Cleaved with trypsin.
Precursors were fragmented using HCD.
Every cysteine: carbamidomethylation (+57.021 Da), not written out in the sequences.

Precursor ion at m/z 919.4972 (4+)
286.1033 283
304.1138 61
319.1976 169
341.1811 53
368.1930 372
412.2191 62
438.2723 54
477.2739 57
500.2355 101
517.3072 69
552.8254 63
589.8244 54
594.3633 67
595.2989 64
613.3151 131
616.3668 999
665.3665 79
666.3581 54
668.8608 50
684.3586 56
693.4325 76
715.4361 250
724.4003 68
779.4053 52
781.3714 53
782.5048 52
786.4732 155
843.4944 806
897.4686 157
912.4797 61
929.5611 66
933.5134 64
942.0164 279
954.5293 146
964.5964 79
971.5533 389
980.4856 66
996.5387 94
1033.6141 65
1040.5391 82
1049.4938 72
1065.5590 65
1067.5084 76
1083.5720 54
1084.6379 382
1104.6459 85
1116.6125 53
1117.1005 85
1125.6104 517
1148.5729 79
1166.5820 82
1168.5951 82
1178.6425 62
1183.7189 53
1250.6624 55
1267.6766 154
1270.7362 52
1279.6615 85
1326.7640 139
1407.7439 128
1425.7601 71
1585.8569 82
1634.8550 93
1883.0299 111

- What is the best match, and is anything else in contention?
  DSTPVIANVVSLASAPAAQPTVNSNSVLQGAVPTVTAK
Certainty: very high

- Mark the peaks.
  319.20,y3
616.37,y6
715.44,y7
786.47,y8
843.49,y9
971.55,y10
1084.64,y11
1270.74,y13
1585.86,y16
1883.03,y19
942.02,y19++
1125.61,y23++
304.11,b3
500.24,b5
613.32,b6
684.36,b7
897.47,b9
996.54,b10
1083.57,b11
1425.76,b15
954.53,y10-NH3
477.27,y10-H2O++
1116.61,y23-H2O++
1117.10,y23-NH3++
286.10,b3-H2O
781.37,b8-NH3
1065.56,b11-H2O
1178.64,b12-H2O
1250.66,b13-NH3
1407.74,b15-H2O
368.19,int. PAAQ
412.22,int. PTVN
594.36,int. PVIANV

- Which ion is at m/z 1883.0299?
  At m/z 1883.0299: y19, corresponding to the last 19 residues (PTVNSNSVLQGAVPTVTAK), charge 1+.

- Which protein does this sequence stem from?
  Zinc finger MYM-type protein 4 (ZMYM4, Q5VZL5), residues 881 to 918.